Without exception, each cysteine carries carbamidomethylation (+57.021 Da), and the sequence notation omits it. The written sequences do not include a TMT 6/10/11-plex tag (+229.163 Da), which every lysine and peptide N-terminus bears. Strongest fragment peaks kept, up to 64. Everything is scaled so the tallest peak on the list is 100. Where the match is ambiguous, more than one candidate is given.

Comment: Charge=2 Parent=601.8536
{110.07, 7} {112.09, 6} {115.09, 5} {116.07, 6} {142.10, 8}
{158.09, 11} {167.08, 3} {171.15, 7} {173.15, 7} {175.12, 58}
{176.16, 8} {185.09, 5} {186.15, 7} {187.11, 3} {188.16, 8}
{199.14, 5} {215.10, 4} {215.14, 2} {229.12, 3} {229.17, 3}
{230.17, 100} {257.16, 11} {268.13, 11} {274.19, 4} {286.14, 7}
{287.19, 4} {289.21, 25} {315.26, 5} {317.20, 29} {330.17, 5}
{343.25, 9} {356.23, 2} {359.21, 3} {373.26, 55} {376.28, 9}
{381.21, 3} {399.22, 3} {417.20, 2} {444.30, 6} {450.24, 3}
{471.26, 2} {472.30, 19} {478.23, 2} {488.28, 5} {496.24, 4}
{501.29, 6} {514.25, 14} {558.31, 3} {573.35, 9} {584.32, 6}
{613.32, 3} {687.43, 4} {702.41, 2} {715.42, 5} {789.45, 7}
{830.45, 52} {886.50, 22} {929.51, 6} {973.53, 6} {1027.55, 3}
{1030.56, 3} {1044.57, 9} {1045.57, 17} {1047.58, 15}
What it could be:
1. SPSTIDVVR (prob. 0.99)
Chemical formula: C49[13C]4H92N13[15N]O17
Theoretical neutral mass: 1201.6869 Da
Intensity explained: 72%
Protein's organism: Mus musculus
Observed mass: 1201.693 Da
Stretches of unproven order: T4-I5
Peaks accounted for:
ion	m/z
immonium R-NH3	112.09
y1-NH3+	158.09
internal PS-H2O	167.08
internal VV-CO	171.15
y1+	175.12
internal PS	185.09
internal DV-CO	187.11
internal VV	199.14
internal DV	215.10
internal TI	215.14
internal ID	229.12
whole tag	230.17
y2-NH3+	257.16
internal PST-H2O	268.13
y2+	274.19
internal PST	286.14
a1+	289.21
b1+	317.20
internal TID	330.17
y3-NH3+	356.23
y3+	373.26
internal PSTI	399.22
internal STID	417.20
y4-NH3+	471.26
y4+	488.28
b3+	501.29
internal PSTID	514.25
b4-H2O+	584.32
internal PSTIDV	613.32
a5+	687.43
y6+	702.41
b5+	715.42
y7+	789.45
b6+	830.45
y8+	886.50
b7+	929.51

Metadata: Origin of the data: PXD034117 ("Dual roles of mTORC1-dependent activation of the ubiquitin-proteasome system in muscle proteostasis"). This one is from Mus musculus. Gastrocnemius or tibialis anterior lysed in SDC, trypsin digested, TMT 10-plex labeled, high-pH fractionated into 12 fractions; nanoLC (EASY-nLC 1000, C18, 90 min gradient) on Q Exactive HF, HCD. Protease used: trypsin. The mass spectrometer used for acquisition was Q Exactive HF.